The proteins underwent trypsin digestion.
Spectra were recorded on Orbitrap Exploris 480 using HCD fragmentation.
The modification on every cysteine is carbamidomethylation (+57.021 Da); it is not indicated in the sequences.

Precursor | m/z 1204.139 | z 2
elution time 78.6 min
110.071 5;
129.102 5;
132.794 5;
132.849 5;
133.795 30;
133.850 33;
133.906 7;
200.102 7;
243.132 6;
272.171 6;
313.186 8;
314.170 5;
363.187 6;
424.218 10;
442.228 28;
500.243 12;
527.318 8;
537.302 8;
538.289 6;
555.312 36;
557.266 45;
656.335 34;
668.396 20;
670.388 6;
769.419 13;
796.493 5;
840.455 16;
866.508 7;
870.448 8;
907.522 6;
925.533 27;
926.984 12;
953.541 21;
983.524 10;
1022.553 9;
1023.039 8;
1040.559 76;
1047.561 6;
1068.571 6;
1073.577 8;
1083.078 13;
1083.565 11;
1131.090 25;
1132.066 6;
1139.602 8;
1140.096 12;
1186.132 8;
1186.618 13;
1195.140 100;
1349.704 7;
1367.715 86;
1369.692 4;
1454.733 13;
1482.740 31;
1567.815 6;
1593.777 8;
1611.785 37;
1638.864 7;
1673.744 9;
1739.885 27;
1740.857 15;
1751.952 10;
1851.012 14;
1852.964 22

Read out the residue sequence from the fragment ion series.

Precursor m/z 1204.139 at 2+ works out to 2406.263 Da neutral mass.

y ions, from the C-terminus, starting at water plus a proton (19.018):
y(n) 363.187: +344.169 = a stretch of undetermined residues
y(n) 500.243: +137.056 = H
y(n) 557.266: +57.023 = G
y(n) 656.335: +99.069 = V
y(n) 769.419: +113.084 = L/I
y(n) 840.455: +71.036 = A
y(n) 953.541: +113.086 = L/I
y(n) 1068.571: +115.030 = D
y(n) 1367.715: +299.144 = a gap that could be L/I + W
y(n) 1482.740: +115.025 = D
y(n) 1611.785: +129.045 = E
y(n) 1739.885: +128.100 = K
y(n) 1852.964: +113.079 = L/I
How far from the last y ion to MH+? 554.31 = a stretch of undetermined residues

The b-ion series, read from the N-terminus, with a start of 1.007 (one proton):
b2 243.132: +242.125 = a gap that could be E + L/I, or K + N
b3 314.170: +71.038 = A
b4 442.228: +128.058 = Q
b5 555.312: +113.084 = L/I
b6 668.396: +113.084 = L/I
b7 796.493: +128.097 = K
b8 925.533: +129.040 = E
b9 1040.559: +115.026 = D
b(n) 1454.733: +414.174 = a stretch of undetermined residues
b(n) 1567.815: +113.082 = L/I
b(n) 1638.864: +71.049 = A
b(n) 1751.952: +113.088 = L/I
b(n) 1851.012: +99.060 = V

That gives <242.125>AQLLKED<299.144>DLALVGH<344.169>; these steps do not settle the rest. Leu and Ile weigh the same, so both are written L.

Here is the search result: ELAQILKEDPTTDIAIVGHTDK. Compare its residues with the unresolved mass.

Gap 242.125 -> EL (242.127)
Gap 299.144 -> PTT (299.148)
Gap 344.169 -> TDK (344.170)
Total: 2406.264 Da calculated, 2406.263 Da from the precursor.

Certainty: almost certain, 99%
Assigned peaks: 110.071 H immonium, 129.102 y1-H2O, 200.102 int(AQ), 243.132 b2, 313.186 int(LAQ), 314.170 b3, 363.187 y3, 424.218 b4-H2O, 442.228 b4, 500.243 y4, 527.318 a5, 537.302 b5-H2O, 538.289 b5-NH3, 555.312 b5, 557.266 y5, 656.335 y6, 668.396 b6, 769.419 y7, 796.493 b7, 840.455 y8, 870.448 y16 2+, 907.522 b8-H2O, 925.533 b8, 926.984 y17 2+, 953.541 y9, 983.524 y18 2+, 1022.553 b9-H2O, 1023.039 b19 2+, 1040.559 b9, 1047.561 y19 2+, 1068.571 y10, 1073.577 b20 2+, 1083.078 y20 2+, 1131.090 b21 2+, 1139.602 y21 2+, 1140.096 y21 2+ iso1, 1195.140 precursor-H2O 2+, 1349.704 y13-H2O, 1367.715 y13, 1454.733 b13, 1482.740 y14, 1567.815 b14, 1593.777 y15-H2O, 1611.785 y15, 1638.864 b15, 1739.885 y16, 1751.952 b16, 1851.012 b17, 1852.964 y17